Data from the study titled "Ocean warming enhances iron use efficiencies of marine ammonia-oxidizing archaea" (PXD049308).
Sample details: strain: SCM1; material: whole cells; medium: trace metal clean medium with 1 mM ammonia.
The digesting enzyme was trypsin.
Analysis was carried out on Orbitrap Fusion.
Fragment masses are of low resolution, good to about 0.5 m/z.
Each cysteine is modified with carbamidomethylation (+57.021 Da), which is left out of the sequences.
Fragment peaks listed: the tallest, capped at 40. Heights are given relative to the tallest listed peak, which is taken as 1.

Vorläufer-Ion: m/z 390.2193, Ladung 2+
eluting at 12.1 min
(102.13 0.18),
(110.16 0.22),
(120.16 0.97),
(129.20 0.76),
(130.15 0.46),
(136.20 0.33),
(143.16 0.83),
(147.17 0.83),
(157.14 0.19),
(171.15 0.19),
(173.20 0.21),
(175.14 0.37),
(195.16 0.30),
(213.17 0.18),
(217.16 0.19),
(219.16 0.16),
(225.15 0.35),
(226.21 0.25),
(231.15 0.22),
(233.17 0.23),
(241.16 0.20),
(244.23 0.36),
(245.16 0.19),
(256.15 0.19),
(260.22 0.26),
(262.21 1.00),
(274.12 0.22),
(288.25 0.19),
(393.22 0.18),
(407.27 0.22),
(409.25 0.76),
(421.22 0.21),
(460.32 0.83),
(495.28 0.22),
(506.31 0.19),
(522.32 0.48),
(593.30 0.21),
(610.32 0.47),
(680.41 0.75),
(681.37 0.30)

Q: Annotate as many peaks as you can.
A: y1 +K at 147.17 | y2 +I at 260.22 | y3 +F at 407.27 | y6 +GSE at 680.41 | b2 +VG at 157.14 | b3 +S at 244.23 | a2 or y1-H2O at 129.20 | F immonium at 120.16 | y6 13C at 681.37

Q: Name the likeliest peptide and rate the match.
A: VGSEFIK, 0.99